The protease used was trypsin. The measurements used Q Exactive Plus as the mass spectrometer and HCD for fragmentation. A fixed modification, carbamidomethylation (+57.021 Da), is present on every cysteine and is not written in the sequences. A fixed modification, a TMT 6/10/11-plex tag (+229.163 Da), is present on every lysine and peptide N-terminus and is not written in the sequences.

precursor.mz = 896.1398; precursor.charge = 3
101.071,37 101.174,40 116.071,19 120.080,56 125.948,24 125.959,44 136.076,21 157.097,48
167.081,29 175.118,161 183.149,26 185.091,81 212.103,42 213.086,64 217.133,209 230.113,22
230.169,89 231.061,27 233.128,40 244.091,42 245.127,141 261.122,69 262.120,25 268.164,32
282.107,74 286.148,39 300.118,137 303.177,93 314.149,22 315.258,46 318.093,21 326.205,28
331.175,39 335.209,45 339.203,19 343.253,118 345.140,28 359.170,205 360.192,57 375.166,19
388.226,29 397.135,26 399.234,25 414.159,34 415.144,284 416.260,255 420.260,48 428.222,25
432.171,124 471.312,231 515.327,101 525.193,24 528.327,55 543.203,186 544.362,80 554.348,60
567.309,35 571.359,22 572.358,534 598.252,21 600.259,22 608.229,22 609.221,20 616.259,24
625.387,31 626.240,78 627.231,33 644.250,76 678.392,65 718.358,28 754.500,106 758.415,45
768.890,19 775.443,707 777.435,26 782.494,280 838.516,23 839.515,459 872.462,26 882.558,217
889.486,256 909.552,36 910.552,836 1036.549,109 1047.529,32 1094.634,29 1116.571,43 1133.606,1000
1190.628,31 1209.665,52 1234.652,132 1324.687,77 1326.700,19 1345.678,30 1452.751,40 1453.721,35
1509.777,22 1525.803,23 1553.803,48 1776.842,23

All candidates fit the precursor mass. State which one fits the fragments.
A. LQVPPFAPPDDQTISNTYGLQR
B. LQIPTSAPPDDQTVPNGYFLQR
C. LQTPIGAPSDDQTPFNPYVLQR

Answer C: LQTPIGAPSDDQTPFNPYVLQR.

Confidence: 99%
Labelled peaks: 175.118 = y1, 303.177 = y2, 416.260 = y3, 515.327 = y4, 678.392 = y5, 775.443 = y6, 388.226 = y6²⁺, 889.486 = y7, 1036.549 = y8, 1133.606 = y9, 567.309 = y9²⁺, 1234.652 = y10, 1776.842 = y15, 343.253 = b1, 471.312 = b2, 572.358 = b3, 782.494 = b5, 839.515 = b6, 910.552 = b7, 1094.634 = b9, 1209.665 = b10, 1324.687 = b11, 1452.751 = b12, 1553.803 = b13, 286.148 = y2-NH3, 399.234 = y3-NH3, 758.415 = y6-NH3, 872.462 = y7-NH3, 1116.571 = y9-NH3, 1345.678 = y11-NH3, 554.348 = b3-H2O, 315.258 = a1, 544.362 = a3, 754.500 = a5, 882.558 = a7, 1525.803 = a13, 157.097 = PS-CO internal, 167.081 = PS-H2O internal, 185.091 = PS internal, 212.103 = NP internal, 217.133 = PF-CO internal, 230.113 = QT internal, 231.061 = DD internal, 233.128 = PY-CO internal, 244.091 = DQ internal, 245.127 = PF internal, 261.122 = PY internal, 262.120 = FN internal, 268.164 = PIG internal, 282.107 = PSD-H2O internal, 300.118 = PSD internal, 318.093 = SDD internal, 339.203 = PIGA internal, 345.140 = DQT internal, 359.170 = PFN internal, 360.192 = PYV internal, 375.166 = NPY internal, 415.144 = PSDD internal, 543.203 = PSDDQ internal, 644.250 = PSDDQT internal, 718.358 = PFNPYV internal, 101.071 = imm Q, 120.080 = imm F, 136.076 = imm Y, 230.169 = whole tag